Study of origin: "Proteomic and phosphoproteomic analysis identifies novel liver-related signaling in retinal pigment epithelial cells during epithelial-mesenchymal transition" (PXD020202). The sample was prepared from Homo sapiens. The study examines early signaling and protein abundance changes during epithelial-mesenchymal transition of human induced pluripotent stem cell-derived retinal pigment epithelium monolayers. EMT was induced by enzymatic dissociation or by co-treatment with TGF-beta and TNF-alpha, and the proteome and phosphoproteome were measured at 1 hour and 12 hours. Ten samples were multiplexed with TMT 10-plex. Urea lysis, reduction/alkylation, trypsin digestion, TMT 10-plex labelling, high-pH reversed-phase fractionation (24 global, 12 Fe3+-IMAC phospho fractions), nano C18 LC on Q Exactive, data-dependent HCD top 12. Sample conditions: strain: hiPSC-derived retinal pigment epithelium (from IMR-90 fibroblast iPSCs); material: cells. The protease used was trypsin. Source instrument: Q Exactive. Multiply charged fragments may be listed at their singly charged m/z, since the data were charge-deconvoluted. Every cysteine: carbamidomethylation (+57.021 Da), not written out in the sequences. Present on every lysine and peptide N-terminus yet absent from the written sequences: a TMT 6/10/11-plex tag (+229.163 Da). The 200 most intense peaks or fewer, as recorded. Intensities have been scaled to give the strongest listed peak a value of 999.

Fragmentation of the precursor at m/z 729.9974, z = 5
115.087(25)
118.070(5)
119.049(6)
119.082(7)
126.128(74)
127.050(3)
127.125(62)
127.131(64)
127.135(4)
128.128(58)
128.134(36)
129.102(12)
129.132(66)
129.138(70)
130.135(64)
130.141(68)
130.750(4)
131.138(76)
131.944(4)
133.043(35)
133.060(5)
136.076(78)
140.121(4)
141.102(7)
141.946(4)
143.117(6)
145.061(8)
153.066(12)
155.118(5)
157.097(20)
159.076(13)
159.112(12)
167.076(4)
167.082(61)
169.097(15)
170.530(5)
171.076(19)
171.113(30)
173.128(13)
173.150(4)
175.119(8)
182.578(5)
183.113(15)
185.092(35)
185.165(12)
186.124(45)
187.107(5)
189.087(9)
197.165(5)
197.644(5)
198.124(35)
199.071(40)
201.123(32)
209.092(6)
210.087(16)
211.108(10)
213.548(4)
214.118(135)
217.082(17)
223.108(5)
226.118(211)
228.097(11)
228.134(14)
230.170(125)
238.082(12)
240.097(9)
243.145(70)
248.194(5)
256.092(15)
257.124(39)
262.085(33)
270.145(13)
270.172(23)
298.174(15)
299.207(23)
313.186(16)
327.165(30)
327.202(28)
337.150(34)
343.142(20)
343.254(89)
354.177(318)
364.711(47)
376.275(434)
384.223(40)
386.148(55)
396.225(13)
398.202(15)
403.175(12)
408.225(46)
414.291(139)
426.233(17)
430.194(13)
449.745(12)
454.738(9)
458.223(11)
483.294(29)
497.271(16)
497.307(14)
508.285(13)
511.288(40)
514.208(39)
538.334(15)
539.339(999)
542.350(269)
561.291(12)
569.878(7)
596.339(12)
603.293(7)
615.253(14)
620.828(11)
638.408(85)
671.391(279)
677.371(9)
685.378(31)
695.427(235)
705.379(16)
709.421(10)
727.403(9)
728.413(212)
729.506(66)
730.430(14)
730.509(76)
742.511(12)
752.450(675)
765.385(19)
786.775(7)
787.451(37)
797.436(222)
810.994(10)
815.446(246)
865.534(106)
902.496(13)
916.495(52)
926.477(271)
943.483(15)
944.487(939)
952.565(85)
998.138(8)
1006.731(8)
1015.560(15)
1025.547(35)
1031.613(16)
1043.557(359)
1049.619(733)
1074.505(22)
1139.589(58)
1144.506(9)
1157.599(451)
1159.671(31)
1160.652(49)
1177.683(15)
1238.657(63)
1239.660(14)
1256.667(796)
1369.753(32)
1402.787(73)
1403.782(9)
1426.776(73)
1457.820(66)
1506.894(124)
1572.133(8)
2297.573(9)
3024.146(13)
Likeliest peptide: LAQEGSEVNVIGIGTSVVTCPQQPSLGGVYK
Match probability: 0.99
Formula: C154[13C]8H267N39[15N]2O51S; Theoretical neutral mass: 3644.9489 Da; Precursor mass error: +0.5 ppm; Share of listed intensity explained: 87%; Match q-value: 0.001; Protein: Nicotinate phosphoribosyltransferase (NAPRT, Q6XQN6); Location: 366-396; Protein's organism: Homo sapiens; Observed mass: 3644.951 Da; Order not shown by the fragments: G5-S6, I13-G14, T15-C20, P21-Q22
Assignments: {"539.339": "y2", "944.487": "b7", "1256.667": "b10", "1049.619": "y8", "752.450": "y5", "1157.599": "b9", "376.275": "y1", "1043.557": "b8", "354.177": "int PQQ", "671.391": "b4", "926.477": "b7-H2O", "542.350": "b3", "815.446": "b6", "695.427": "y4", "797.436": "b6-H2O", "226.118": "int PQ", "414.291": "b2", "214.118": "int VN", "230.170": "cleaved tag", "865.534": "y6", "343.254": "b1", "638.408": "y3", "952.565": "y7", "136.076": "immonium Y", "131.138": "reporter", "126.128": "reporter", "1426.776": "b12", "1402.787": "y11", "129.138": "reporter", "130.141": "reporter", "129.132": "reporter", "130.135": "reporter", "127.131": "reporter", "1238.657": "b10-H2O", "127.125": "reporter", "167.082": "int PS-H2O", "128.128": "reporter", "1139.589": "b9-H2O", "386.148": "int CPQ", "916.495": "a7", "1160.652": "y9-NH3", "186.124": "int VN-CO", "511.288": "int PSLGGV", "199.071": "int SE-H2O", "384.223": "int NVIG", "257.124": "int QQ", "514.208": "int CPQQ", "787.451": "a6", "128.134": "reporter", "185.092": "int PS", "198.124": "int PQ-CO", "1025.547": "y17²⁺", "133.043": "immonium C(cam)", "262.085": "int TC", "201.123": "int VT", "1369.753": "b11", "1159.671": "y9-H2O", "171.113": "int IG", "327.202": "int NVI", "270.172": "y2²⁺", "157.097": "int GV", "171.076": "int TS-H2O", "426.233": "int QPSL", "217.082": "int SE", "1031.613": "y8-H2O", "313.186": "int VNV", "169.097": "int SV-H2O", "298.174": "int PSL", "1015.560": "a8", "1177.683": "y9", "183.113": "int VT-H2O", "1239.660": "b10-H2O 13C", "228.134": "int GIG", "173.128": "int VT-CO", "430.194": "int SEVN", "159.076": "int GT", "129.102": "int GV-CO", "159.112": "int SV-CO", "1403.782": "y11 13C", "189.087": "int TS", "145.061": "int GS", "143.117": "int IG-CO", "187.107": "int SV", "127.135": "reporter", "127.050": "int GS-H2O"}